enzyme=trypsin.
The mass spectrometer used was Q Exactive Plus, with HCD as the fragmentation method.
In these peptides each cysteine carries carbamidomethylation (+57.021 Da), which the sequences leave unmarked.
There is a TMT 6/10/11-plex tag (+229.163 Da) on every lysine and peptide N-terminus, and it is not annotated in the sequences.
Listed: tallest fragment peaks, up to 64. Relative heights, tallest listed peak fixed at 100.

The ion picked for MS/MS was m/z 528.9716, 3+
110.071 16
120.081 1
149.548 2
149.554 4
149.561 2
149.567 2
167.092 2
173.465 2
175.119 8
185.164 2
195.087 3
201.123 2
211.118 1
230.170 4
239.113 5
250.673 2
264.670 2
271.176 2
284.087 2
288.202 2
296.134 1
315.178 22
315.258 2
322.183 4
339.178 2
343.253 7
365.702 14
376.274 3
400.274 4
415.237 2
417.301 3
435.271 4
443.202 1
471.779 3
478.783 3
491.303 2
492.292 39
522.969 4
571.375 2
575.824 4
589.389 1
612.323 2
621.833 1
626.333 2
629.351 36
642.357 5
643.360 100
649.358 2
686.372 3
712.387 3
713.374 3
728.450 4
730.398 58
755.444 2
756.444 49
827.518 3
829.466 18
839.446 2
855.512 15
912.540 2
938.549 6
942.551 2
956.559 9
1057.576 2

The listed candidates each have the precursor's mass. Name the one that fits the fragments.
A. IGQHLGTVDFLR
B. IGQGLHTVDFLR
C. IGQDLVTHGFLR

Chosen: C (IGQDLVTHGFLR). Count the b and y ions that match: 9 for A, 9 for B and 22 for C.

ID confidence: 0.99
Marked peaks: y(1) at 175.119, y(2) at 288.202, y(3) at 435.271, y(4) at 492.292, y(5) at 629.351, y(5)^2+ at 315.178, y(6) at 730.398, y(6)^2+ at 365.702, y(7) at 829.466, y(7)^2+ at 415.237, y(8) at 942.551, y(8)^2+ at 471.779, y(9) at 1057.576, y(11)^2+ at 621.833, b(1) at 343.253, b(2) at 400.274, b(4) at 643.360, b(5) at 756.444, b(6) at 855.512, b(7) at 956.559, b(9)^2+ at 575.824, b(10)^2+ at 649.358, y(2)-NH3 at 271.176, y(5)-NH3 at 612.323, y(6)-H2O at 712.387, y(6)-NH3 at 713.374, b(4)-NH3 at 626.333, b(7)-H2O at 938.549, a(1) at 315.258, a(5) at 728.450, a(6) at 827.518, prec-H2O^3+ at 522.969, HG-CO internal at 167.092, HG internal at 195.087, VT internal at 201.123, TH-CO internal at 211.118, TH internal at 239.113, THG internal at 296.134, THGF internal at 443.202, Imm-H at 110.071, Imm-F at 120.081, whole tag at 230.170